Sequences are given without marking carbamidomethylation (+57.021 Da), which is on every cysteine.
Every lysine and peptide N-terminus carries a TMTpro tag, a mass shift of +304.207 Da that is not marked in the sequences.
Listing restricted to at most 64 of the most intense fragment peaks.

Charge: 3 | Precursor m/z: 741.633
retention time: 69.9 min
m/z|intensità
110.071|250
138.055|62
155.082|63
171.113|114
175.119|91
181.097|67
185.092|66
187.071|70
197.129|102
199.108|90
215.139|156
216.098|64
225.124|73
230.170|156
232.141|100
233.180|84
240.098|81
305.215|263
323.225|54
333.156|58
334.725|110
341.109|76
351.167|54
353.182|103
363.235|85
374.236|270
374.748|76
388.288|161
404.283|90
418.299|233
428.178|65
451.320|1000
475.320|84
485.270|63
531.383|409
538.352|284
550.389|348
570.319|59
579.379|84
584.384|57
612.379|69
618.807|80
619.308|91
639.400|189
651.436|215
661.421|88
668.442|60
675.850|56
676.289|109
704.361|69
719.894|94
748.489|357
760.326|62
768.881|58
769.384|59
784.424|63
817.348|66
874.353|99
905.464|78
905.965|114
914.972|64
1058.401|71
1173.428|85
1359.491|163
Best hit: LIHGEDS(ph)DS(ph)EGEEEGR (confidence 99%)
Modified residues: phosphorylation on S7 and phosphorylation on S9; Monoisotopic mass: 2221.8738 Da; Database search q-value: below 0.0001; Species: Homo sapiens; Residues the ladder does not order: E5-D6, S7-E10, G11-E13
Matched peaks: {"110.07": "imm H", "175.12": "y1", "181.10": "y3++", "232.14": "y2", "305.22": "intact tag", "334.73": "b3++", "363.24": "b4++", "418.30": "b1", "485.27": "b6++", "531.38": "b2", "668.44": "b3", "676.29": "y6", "874.35": "y8-H3PO4"}

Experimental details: Organism of origin: Homo sapiens. Sample details: material: cortical organoids. Proteins were cut into peptides with trypsin. Peptides were fragmented with HCD and the spectra were recorded on Orbitrap Fusion Lumos.